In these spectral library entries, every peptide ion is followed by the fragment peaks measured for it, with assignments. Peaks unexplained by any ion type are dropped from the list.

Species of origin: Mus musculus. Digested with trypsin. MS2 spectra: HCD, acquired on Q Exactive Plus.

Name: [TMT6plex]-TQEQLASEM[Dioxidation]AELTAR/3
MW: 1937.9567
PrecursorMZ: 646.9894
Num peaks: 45
101.07 13 imm. Q
102.05 22 imm. E
141.07 4 AS-18 internal
158.09 11 y1-17
159.08 5 AS internal
173.09 6 TA internal
175.12 42 y1
189.09 10 SE-28 internal
197.13 7 LT-18 internal
199.07 7 SE-18 internal
201.09 11 AE internal
207.08 9 M[Dioxidation]A-28 internal
215.14 6 LT internal
217.08 18 SE internal
229.13 7 y2-17
230.17 25 cleaved tag
235.07 11 M[Dioxidation]A internal
240.10 11 QE-18 internal
246.15 14 y2
258.11 5 QE internal
275.07 7 EM[Dioxidation]-18 internal
293.08 6 EM[Dioxidation] internal
330.18 6 y3-17
331.22 17 b1
346.10 4 EM[Dioxidation]A-18 internal
347.20 22 y3
364.12 10 EM[Dioxidation]A internal
371.19 4 EQL internal
380.11 16 SEM[Dioxidation] internal
451.15 4 ASEM[Dioxidation] internal
459.27 47 b2
460.28 31 y4
560.32 12 a3
588.32 53 b3
660.36 22 y6
688.38 17 a4
716.37 100 b4
801.46 7 a5
823.39 25 y7
829.46 22 b5
900.49 12 b6
934.42 4 y8-18
952.43 9 y8
1039.47 31 y9
1110.50 12 y10
Reliability: 90%

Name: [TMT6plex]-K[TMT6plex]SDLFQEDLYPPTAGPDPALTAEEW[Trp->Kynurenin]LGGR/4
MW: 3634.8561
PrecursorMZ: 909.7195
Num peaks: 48
120.08 7 imm. F
136.08 28 imm. Y
141.10 11 PA-28 internal
155.08 6 GP internal
158.09 4 y1-17
169.10 22 PA internal
173.09 4 TA internal
175.12 10 y1
185.09 4 PD-28 internal
195.11 4 PP internal
213.09 17 PD internal
230.17 13 cleaved tag
270.11 10 GPD internal
278.15 14 PPT-18 internal
282.18 6 PAL internal
289.16 12 y3
296.16 14 PPT internal
341.14 4 AGPD internal
367.20 11 PPTA internal
381.18 4 PDPA internal
395.25 17 b3(2+)
402.24 5 y4
424.22 11 PPTAG internal
451.79 6 b4(2+)
525.32 7 b5(2+)
575.29 6 y5-17
589.35 12 b6(2+)
592.32 8 y5
653.87 11 b7(2+)
702.88 4 b8-17(2+)
711.38 100 b8(2+)
721.36 9 y6
767.93 42 b9(2+)
768.43 47 b9(2+) 13C
789.48 7 b3
849.46 23 b10(2+)
849.96 30 b10(2+) 13C
850.40 7 y7
921.44 14 y8
969.98 4 y19(2+)
970.48 9 y19(2+) 13C
1022.49 25 y9
1135.57 9 y10
1206.61 4 y11
1303.66 19 y12
1421.76 7 b8
1697.91 7 b10
1698.91 10 b10 13C
Reliability: 90%